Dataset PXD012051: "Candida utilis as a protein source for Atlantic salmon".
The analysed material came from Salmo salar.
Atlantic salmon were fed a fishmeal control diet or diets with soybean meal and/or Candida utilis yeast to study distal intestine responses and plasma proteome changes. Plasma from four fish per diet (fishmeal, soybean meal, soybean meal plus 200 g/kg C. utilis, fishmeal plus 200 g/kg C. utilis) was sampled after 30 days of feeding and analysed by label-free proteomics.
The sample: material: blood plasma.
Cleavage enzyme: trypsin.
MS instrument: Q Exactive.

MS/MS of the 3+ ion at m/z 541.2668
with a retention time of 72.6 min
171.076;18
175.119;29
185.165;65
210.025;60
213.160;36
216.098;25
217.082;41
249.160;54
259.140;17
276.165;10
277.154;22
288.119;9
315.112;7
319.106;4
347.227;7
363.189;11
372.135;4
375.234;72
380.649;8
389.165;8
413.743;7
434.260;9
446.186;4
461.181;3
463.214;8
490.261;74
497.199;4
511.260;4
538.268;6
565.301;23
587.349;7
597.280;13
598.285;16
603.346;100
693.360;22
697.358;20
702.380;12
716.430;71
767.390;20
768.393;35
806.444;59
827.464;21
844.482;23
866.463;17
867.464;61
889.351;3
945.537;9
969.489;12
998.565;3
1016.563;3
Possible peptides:
1. TDATGC(cam)ATQIIDVTR | confident, 99%
Precursor error: +0.5 ppm
Intensity explained: 43%
Bond coverage: 13 of 14
Observed mass: 1620.779 Da
Peak labels: y5 603.346 | y4 490.261 | y3 375.234 | y6 716.430 | b2 217.082 | y1 175.119 | y7 844.482 | y7-17 827.464 | y2-17 259.140 | y2 276.165 | b3 288.119 | y8 945.537 | b4 389.165 | y7-18^2 413.743 | internal TGC(cam) 319.106 | b5 446.186 | internal C(cam)ATQ 461.181 | y9 1016.563 | y9-18 998.565